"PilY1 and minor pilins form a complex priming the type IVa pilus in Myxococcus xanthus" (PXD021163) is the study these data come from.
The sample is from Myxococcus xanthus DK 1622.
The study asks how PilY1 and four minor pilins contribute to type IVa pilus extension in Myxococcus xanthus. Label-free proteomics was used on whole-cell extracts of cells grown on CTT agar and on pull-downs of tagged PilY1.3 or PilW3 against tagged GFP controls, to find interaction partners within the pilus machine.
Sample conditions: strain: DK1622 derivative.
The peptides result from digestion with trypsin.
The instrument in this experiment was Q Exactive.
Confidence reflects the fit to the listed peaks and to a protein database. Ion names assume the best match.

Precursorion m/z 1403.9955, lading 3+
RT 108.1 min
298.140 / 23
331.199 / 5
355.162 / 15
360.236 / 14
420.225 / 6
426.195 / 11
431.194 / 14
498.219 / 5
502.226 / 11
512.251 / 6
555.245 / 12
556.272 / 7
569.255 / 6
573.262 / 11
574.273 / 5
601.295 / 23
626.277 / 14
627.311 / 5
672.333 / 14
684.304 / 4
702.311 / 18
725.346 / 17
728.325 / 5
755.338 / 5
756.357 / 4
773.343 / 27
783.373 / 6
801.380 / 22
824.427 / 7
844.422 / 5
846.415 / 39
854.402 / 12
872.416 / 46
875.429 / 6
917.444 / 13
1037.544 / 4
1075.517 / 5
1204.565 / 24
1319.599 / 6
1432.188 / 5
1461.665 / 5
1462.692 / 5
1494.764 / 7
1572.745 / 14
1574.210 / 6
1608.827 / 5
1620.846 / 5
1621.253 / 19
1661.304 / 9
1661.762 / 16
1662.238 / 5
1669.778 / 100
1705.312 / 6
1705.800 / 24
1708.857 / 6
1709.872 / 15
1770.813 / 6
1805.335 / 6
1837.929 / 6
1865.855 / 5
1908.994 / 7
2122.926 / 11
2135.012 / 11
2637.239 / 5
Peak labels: 360.236 is y3; 846.415 is y7; 917.444 is y8; 1075.517 is y10; 1204.565 is y11; 1319.599 is y12; 1461.665 is y14; 1865.855 is y17; 2122.926 is y19; 1572.745 is y29^2; 1621.253 is y30^2; 1669.778 is y31^2; 1705.312 is y32^2; 1805.335 is y34^2; 601.295 is b6; 672.333 is b7; 801.380 is b8; 872.416 is b9; 512.251 is b5-H2O; 783.373 is b8-H2O; 854.402 is b9-H2O; 844.422 is a9; 298.140 is int PEA; 355.162 is int GPEA; 420.225 is int PPPQ; 431.194 is int FGPE; 498.219 is int PEAAE; 569.255 is int PEAAEA
Match: VFGPEAAEAPPPQGPTAEEVLQEFQEAADESAAPMEEGKR
ID confidence: fairly confident
Modifications: none
Calculated monoisotopic mass: 4208.9484 Da
Error: +3.9 ppm
Backbone bonds with an ion: 15 of 39
Organism: Myxococcus xanthus